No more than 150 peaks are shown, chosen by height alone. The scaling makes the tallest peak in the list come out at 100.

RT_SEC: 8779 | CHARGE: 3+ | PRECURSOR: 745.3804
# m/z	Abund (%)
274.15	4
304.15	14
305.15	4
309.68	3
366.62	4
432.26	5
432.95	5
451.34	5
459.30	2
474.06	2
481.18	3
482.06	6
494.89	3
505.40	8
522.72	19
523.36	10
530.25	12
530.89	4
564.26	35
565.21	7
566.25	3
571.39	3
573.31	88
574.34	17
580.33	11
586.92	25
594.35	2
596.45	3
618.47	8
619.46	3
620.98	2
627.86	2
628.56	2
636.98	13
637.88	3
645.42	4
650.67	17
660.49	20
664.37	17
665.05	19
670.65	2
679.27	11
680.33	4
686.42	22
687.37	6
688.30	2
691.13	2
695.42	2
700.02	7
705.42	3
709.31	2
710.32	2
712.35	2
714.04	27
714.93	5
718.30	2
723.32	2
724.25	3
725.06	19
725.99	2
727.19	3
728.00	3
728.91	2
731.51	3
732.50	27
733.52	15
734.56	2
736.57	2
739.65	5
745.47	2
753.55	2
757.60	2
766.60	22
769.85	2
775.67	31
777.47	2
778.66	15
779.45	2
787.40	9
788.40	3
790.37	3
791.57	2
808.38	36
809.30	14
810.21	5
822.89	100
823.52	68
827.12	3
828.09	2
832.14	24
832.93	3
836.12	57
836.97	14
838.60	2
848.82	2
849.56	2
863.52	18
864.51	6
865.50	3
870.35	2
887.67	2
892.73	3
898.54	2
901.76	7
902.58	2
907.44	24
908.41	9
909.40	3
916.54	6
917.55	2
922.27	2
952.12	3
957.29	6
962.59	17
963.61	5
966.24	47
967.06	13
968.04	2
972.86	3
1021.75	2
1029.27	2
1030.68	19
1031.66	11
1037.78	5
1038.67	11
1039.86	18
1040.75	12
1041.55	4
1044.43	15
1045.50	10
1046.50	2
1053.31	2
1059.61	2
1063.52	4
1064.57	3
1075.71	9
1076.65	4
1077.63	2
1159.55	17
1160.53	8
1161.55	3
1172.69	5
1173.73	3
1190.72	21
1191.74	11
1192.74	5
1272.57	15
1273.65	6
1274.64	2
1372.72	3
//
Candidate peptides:
1) [+304.2071]-SLINMVLDHVEDMEER, 99%
PTMs: a TMTpro tag on the N-terminus
Elemental formula: C88[13C]7H157N23[15N]2O32S2
Error: +6.7 ppm
Matched intensity: 45%
Protein match: DNA excision repair protein ERCC-6-like (ERCC6L, Q2NKX8)
Protein positions: 1098-1113
Taxon: Homo sapiens
Observed mass: 2233.119 Da
Peak assignments: y(2) at 304.15 | y(4) at 564.26 | y(5) at 679.27 | y(6) at 808.38 | y(7) at 907.44 | y(8) at 1044.43 | y(8)++ at 522.72 | y(9) at 1159.55 | y(9)++ at 580.33 | y(10) at 1272.57 | y(10)++ at 636.98 | y(11)++ at 686.42 | b(2) at 505.40 | b(3) at 618.47 | b(4) at 732.50 | b(5) at 863.52 | b(6) at 962.59 | b(7) at 1075.71 | b(8) at 1190.72 | b(9)++ at 664.37 | b(10)++ at 714.04 | b(11)++ at 778.66 | b(12)++ at 836.12 | b(14)++ at 966.24 | b(15)++ at 1030.68 | y(6)-H2O at 790.37 | b(8)-H2O at 1172.69 | b(8)-H2O++ at 586.92 | y(4) iso1 at 565.21 | b(3) iso1 at 619.46 | y(5) iso1 at 680.33 | b(4) iso1 at 733.52 | y(6) iso1 at 809.30 | b(5) iso1 at 864.51 | y(7) iso1 at 908.41 | b(6) iso1 at 963.61 | y(8) iso1 at 1045.50 | b(7) iso1 at 1076.65 | y(9) iso1 at 1160.53 | b(8) iso1 at 1191.74 | y(10) iso1 at 1273.65

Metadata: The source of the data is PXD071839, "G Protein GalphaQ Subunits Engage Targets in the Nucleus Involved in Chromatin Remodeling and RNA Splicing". The material is from Homo sapiens. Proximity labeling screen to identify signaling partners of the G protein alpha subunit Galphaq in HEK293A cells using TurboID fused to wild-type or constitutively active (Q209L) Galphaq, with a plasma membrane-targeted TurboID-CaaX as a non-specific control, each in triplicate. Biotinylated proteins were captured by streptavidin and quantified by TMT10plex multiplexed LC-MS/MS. Experimental condition: strain: HEK293A; material: cells; extract: streptavidin pulldown of biotinylated proteins; multiplexed conditions: Galphaq(Q209L)-TurboID, Galphaq(wild type)-TurboID, TurboID-CaaX control. Peptides were produced with trypsin as the protease. Mass spectrometer: Orbitrap Fusion. Fragmentation method: CID. Low-resolution MS/MS; allow 0.5 m/z on fragment masses.